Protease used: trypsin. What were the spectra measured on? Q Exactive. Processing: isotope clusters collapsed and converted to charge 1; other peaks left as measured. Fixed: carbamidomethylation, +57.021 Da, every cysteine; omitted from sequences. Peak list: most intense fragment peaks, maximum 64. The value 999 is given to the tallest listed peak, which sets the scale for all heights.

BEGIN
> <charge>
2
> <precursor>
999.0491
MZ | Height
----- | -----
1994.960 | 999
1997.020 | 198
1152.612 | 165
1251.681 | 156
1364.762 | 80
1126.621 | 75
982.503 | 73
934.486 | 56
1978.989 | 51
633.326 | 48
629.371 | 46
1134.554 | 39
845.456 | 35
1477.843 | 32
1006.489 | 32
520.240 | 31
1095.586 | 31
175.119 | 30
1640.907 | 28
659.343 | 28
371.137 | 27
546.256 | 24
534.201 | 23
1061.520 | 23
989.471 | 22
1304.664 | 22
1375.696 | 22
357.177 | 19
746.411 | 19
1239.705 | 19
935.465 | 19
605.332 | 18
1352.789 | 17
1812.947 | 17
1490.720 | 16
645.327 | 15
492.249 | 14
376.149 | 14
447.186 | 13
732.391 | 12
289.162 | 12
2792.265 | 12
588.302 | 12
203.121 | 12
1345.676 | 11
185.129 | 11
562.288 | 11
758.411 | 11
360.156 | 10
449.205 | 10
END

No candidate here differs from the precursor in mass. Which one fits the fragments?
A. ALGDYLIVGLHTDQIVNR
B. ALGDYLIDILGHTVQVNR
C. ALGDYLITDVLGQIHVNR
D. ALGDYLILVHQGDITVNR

Answer: A, ALGDYLIVGLHTDQIVNR. Matched b and y ions per candidate: 17 for A, 12 for B, 12 for C and 12 for D.

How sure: almost certain
Explained peaks:
175.119 y1
185.129 b2
289.162 y2
357.177 b4
449.205 int. LGDY
492.249 a5
520.240 b5
605.332 a6
629.371 y5
633.326 b6
746.411 b7
845.456 y7
982.503 y8
1095.586 y9
1152.612 y10
1251.681 y11
1364.762 y12
1477.843 y13
1640.907 y14
1812.947 y16